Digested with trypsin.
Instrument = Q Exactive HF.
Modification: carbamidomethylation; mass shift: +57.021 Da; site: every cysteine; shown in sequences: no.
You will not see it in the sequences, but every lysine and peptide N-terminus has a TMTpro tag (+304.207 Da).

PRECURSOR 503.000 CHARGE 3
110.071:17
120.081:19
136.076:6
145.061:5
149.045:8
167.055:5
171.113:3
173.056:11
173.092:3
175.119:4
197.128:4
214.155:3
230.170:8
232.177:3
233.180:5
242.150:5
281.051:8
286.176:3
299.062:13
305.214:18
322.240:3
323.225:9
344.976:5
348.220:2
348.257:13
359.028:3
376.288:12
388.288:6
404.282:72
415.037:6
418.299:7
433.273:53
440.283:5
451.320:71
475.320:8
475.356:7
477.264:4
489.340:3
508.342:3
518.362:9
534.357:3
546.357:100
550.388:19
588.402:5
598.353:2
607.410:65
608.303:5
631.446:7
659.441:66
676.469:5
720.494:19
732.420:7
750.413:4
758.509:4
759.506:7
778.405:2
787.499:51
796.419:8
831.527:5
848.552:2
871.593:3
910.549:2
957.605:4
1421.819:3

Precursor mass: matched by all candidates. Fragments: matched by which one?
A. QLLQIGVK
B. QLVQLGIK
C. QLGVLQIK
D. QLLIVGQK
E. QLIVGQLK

A
b and y ions matched to peaks: 10 for A, 3 for B, 3 for C, 6 for D and 6 for E.

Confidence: high
What each peak is:
451.32  y1
550.39  y2
607.41  y3
720.49  y4
848.55  y5
433.27  b1
546.36  b2
659.44  b3
787.50  b4
957.61  b6
831.53  y5-NH3
518.36  a2
631.45  a3
759.51  a4
171.11  IG internal
214.16  LQ-CO internal
242.15  LQ internal
305.21  cleaved tag